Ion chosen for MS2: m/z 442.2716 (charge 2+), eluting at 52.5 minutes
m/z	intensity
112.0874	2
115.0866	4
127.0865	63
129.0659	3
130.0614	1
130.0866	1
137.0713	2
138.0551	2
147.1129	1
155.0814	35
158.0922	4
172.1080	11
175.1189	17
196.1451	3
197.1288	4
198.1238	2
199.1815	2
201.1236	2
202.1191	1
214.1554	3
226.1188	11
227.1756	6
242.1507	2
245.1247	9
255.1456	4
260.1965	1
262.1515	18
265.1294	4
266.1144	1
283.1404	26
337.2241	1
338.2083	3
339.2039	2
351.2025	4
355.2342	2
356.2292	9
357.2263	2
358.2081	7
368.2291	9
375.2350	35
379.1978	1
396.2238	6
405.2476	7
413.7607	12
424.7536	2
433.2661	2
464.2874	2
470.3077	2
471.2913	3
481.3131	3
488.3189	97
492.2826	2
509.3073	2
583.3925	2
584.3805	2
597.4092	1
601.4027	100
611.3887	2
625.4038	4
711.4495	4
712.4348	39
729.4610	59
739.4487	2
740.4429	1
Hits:
  GPQILLSR	50%
  GPQIILSR	50%
Assigned peaks, taking the likeliest candidate:
112.0874	2	R-NH3 immonium
115.0866	4	unknown
127.0865	63	a2
129.0659	3	unknown
130.0614	1	unknown
130.0866	1	unknown
137.0713	2	b2-H2O
138.0551	2	unknown
147.1129	1	unknown
155.0814	35	b2
158.0922	4	y1-NH3
172.1080	11	unknown
175.1189	17	y1
196.1451	3	unknown
197.1288	4	unknown
198.1238	2	internal PQ-CO
199.1815	2	internal IL-CO
201.1236	2	internal LS
202.1191	1	unknown
214.1554	3	internal QI-CO
226.1188	11	internal PQ
227.1756	6	internal IL
242.1507	2	internal QI
245.1247	9	y2-NH3
255.1456	4	a3
260.1965	1	unknown
262.1515	18	y2
265.1294	4	b3-H2O
266.1144	1	b3-NH3
283.1404	26	b3
337.2241	1	unknown
338.2083	3	unknown
339.2039	2	internal PQI
351.2025	4	unknown
355.2342	2	internal QIL
356.2292	9	y6-H2O++
357.2263	2	y3-H2O
358.2081	7	y3-NH3
368.2291	9	a4
375.2350	35	y3
379.1978	1	b4-NH3
396.2238	6	b4
405.2476	7	y7-NH3++
413.7607	12	y7++
424.7536	2	unknown
433.2661	2	parent-H2O++
464.2874	2	unknown
470.3077	2	y4-H2O
471.2913	3	y4-NH3
481.3131	3	a5
488.3189	97	y4
492.2826	2	b5-NH3
509.3073	2	b5
583.3925	2	y5-H2O
584.3805	2	y5-NH3
597.4092	1	unknown
601.4027	100	y5
611.3887	2	unknown
625.4038	4	unknown
711.4495	4	y6-H2O
712.4348	39	y6-NH3
729.4610	59	y6
739.4487	2	unknown
740.4429	1	unknown

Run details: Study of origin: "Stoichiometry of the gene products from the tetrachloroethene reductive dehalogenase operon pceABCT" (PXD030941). Biological source: Dehalobacter restrictus. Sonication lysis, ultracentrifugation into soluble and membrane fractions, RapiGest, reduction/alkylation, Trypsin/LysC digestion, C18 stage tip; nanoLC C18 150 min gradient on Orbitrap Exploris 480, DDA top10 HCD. The digest was prepared with trypsin. How were the spectra acquired? On Orbitrap Exploris 480, using HCD.